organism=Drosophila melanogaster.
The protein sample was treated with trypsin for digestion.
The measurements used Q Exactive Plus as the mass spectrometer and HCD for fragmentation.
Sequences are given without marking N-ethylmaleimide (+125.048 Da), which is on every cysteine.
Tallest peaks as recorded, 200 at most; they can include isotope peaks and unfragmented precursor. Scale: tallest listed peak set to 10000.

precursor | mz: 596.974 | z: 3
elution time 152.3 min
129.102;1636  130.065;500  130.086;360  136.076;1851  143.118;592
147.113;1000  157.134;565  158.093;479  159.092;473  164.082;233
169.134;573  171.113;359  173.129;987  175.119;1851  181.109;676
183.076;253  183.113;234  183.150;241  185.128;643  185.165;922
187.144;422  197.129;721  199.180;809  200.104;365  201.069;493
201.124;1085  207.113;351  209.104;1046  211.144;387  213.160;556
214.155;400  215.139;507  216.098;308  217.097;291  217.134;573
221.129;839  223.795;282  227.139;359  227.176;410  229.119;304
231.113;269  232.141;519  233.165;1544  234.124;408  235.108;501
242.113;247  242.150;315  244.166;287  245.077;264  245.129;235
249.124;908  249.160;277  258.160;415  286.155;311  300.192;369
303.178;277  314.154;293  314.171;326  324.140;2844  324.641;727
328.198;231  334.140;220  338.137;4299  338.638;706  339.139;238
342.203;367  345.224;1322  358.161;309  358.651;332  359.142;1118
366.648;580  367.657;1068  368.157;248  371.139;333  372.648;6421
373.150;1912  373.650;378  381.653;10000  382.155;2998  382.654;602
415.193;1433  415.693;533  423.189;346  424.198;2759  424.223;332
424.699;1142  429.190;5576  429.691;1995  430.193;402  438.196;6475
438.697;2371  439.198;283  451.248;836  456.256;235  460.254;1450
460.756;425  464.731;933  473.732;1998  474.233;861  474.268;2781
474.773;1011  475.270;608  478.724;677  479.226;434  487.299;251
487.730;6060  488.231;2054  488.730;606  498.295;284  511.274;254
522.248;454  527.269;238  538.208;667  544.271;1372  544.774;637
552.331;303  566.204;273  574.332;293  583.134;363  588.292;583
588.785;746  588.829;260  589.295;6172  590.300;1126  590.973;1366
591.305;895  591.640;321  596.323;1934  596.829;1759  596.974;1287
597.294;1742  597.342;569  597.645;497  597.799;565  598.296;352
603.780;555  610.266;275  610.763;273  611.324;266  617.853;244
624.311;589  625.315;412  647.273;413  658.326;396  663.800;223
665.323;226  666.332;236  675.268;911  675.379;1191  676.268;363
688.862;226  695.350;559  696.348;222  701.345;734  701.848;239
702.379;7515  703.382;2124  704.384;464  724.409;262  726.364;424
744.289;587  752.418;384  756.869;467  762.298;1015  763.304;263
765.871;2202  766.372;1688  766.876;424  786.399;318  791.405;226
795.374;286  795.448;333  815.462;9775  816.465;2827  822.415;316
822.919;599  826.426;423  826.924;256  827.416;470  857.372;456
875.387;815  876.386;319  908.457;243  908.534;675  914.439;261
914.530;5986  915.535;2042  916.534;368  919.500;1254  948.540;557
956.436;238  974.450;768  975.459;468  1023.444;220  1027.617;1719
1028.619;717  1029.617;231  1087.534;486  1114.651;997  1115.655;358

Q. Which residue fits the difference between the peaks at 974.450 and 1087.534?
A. Between the peaks lies a gap of 113.084, matching leucine or isoleucine (L/I), for which the residue mass is 113.084.

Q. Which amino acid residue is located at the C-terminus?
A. Arginine (R)

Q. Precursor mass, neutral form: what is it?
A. The neutral mass is 1787.900 Da, from (m/z − 1.00728) × 3.

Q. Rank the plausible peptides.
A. HATCHSLVLLDELGR, probability 99%

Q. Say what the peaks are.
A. 143.118 is int. LG-CO | 158.093 is y1-NH3 | 171.113 is int. LG | 173.129 is int. SL-CO | 175.119 is y1 | 181.109 is a2 | 183.113 is int. SL-H2O | 185.165 is int. LV-CO | 199.180 is int. LL-CO | 201.124 is int. SL | 209.104 is b2 | 213.160 is int. LV | 227.176 is int. LL | 229.119 is int. LD | 232.141 is y2 | 245.077 is int. DE | 300.192 is int. SLV | 328.198 is y3-NH3 | 338.137 is b5 2+ | 338.638 is b5 2+ isotope | 339.139 is b5 2+ 2nd isotope | 342.203 is int. LLD | 345.224 is y3 | 358.161 is int. LDE | 372.648 is b6-H2O 2+ | 373.150 is b6-H2O 2+ isotope | 373.650 is b6-H2O 2+ 2nd isotope | 381.653 is b6 2+ | 382.155 is b6 2+ isotope | 382.654 is b6 2+ 2nd isotope | 429.190 is b7-H2O 2+ | 429.691 is b7-H2O 2+ isotope | 430.193 is b7-H2O 2+ 2nd isotope | 438.196 is b7 2+ | 438.697 is b7 2+ isotope | 439.198 is b7 2+ 2nd isotope | 456.256 is y4-H2O | 474.268 is y4 | 475.270 is y4 isotope | 478.724 is b8-H2O 2+ | 479.226 is b8-H2O 2+ isotope | 487.730 is b8 2+ | 488.231 is b8 2+ isotope | 488.730 is b8 2+ 2nd isotope | 538.208 is b4 | 544.271 is b9 2+ | 544.774 is b9 2+ isotope | 589.295 is y5 | 590.300 is y5 isotope | 590.973 is precursor-H2O 3+ | 591.305 is precursor-H2O 3+ isotope | 591.640 is precursor-H2O 3+ 2nd isotope | 596.974 is precursor 3+ | 647.273 is a5 | 658.326 is b11 2+ | 675.268 is b5 | 676.268 is b5 isotope | 702.379 is y6 | 703.382 is y6 isotope | 704.384 is y6 2nd isotope | 744.289 is b6-H2O | 762.298 is b6 | 763.304 is b6 isotope | 815.462 is y7 | 816.465 is y7 isotope | 826.426 is y14 2+ | 826.924 is y14 2+ isotope | 857.372 is b7-H2O | 875.387 is b7 | 876.386 is b7 isotope | 914.530 is y8 | 915.535 is y8 isotope | 916.534 is y8 2nd isotope | 956.436 is b8-H2O | 974.450 is b8 | 975.459 is b8 isotope | 1027.617 is y9 | 1028.619 is y9 isotope | 1029.617 is y9 2nd isotope | 1087.534 is b9 | 1114.651 is y10 | 1115.655 is y10 isotope

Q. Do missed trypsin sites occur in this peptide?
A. None present.

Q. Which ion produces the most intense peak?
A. It is b6 2+ at m/z 381.653: the first 6 residues (HATCHS), charge 2+.

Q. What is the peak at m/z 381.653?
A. m/z 381.653 is assigned as b6 2+, that is, the first 6 residues (HATCHS), charge 2+.